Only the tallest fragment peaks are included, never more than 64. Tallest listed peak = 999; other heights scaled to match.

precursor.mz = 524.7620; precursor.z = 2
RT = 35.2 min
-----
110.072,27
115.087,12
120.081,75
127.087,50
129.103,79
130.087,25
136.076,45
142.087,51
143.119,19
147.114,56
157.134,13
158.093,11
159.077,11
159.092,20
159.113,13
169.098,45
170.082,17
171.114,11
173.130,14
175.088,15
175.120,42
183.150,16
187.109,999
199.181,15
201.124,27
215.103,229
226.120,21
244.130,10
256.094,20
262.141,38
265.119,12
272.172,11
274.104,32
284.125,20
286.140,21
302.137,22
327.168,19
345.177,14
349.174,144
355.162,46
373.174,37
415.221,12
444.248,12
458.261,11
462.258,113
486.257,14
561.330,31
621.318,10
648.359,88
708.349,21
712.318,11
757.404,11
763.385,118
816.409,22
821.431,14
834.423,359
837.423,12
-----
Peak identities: 147.11 = y1, 262.14 = y2, 349.17 = y3, 462.26 = y4, 561.33 = y5, 648.36 = y6, 763.39 = y7, 834.42 = y8, 215.10 = b2, 286.14 = b3, 129.10 = y1-18, 130.09 = y1-17, 244.13 = y2-18, 444.25 = y4-18, 816.41 = y8-18, 187.11 = a2, 143.12 = internal VA-28, 171.11 = internal VA, 173.13 = internal LS-28, 201.12 = internal LS, 256.09 = internal ADS-18, 274.10 = internal ADS, 284.13 = internal DSV-18, 302.14 = internal DSV, 373.17 = internal VADS, 415.22 = internal DSVL
Hits:
* DVADSVLSDK, 99%
PTMs: none
Molecular formula: C43H73N11O19
Bonds covered: 8 of 9
Residues whose order the peaks leave open: D1-V2

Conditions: Peptides were produced with trypsin as the protease. Fragmentation used: HCD.